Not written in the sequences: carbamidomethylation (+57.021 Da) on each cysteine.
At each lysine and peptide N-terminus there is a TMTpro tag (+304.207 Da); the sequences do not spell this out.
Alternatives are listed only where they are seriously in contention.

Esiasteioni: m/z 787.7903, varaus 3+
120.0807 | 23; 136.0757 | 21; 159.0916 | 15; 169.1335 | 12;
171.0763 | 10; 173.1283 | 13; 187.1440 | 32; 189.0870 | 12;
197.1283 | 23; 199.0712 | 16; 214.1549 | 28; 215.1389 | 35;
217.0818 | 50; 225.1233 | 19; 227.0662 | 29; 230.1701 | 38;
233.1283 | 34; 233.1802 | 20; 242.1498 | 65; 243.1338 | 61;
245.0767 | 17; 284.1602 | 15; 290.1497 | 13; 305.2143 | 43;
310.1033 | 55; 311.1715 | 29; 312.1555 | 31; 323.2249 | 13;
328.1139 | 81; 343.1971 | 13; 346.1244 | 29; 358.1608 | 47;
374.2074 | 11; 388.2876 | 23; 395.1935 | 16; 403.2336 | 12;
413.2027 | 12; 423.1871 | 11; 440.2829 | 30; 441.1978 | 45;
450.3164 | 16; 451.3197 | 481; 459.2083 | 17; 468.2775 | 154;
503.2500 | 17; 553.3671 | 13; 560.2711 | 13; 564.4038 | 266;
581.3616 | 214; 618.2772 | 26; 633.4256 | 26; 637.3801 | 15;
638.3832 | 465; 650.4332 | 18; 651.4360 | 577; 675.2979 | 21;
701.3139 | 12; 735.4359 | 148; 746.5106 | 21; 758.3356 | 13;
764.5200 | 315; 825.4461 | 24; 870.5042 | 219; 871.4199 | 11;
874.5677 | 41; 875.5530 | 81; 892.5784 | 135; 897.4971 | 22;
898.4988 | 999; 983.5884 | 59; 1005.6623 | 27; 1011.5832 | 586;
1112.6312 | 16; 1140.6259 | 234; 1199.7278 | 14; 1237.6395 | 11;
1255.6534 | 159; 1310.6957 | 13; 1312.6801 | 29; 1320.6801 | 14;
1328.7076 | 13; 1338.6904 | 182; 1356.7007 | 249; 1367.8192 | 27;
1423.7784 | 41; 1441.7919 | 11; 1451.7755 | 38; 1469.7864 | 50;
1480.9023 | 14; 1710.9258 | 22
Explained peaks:
451.3197	y1 +K
564.4038	y2 +L
651.4360	y3 +S
764.5200	y4 +L
892.5784	y5 +Q
1005.6623	y6 +L
468.2775	b1 +Y
581.3616	b2 +L
638.3832	b3 +G
735.4359	b4 +P
898.4988	b5 +Y
1011.5832	b6 +L
1140.6259	b7 +E
1255.6534	b8 +D
1356.7007	b9 +T
1469.7864	b10 +L
1710.9258	b12 +QL
633.4256	y3-H2O
746.5106	y4-H2O
874.5677	y5-H2O
875.5530	y5-NH3
1237.6395	b8-H2O
1338.6904	b9-H2O
1451.7755	b10-H2O
440.2829	a1
553.3671	a2
870.5042	a5
983.5884	a6
1112.6312	a7
1328.7076	a9
1441.7919	a10
187.1440	int TL-CO
189.0870	int DT-CO
197.1283	int TL-H2O
199.0712	int DT-H2O
214.1549	int LQ-CO
215.1389	int TL
217.0818	int DT
225.1233	int LE-H2O
227.0662	int ED-H2O
242.1498	int LQ
243.1338	int LE
245.0767	int ED
328.1139	int EDT-H2O
343.1971	int TLQ
346.1244	int EDT
358.1608	int LED
374.2074	int PYL
459.2083	int LEDT
503.2500	int PYLE
618.2772	int PYLED
136.0757	imm Y
305.2143	intact tag
Interpretation: YLGPYLEDTLQLSLK, 0.99
Modifications: only the fixed ones
Formula: C98[13C]14H179N19[15N]4O31
Calculated mass: 2360.3488 Da
Precursor error: +0.1 ppm
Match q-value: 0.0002
Protein match: Ran-binding protein 6 (Ranbp6, D4A634)
Position in protein: 258-272
Residues whose order the peaks leave open: none

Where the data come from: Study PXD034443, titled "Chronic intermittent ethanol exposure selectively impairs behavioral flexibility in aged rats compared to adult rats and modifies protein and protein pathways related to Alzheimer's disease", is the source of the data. The sample originates from Rattus norvegicus. Recorded for this sample: material: hippocampus; time: young adult (8 weeks old at start); tmt mix: ethanol gavage and water gavage rats; fraction: 12. Digested with trypsin. Instrument | Q Exactive HF.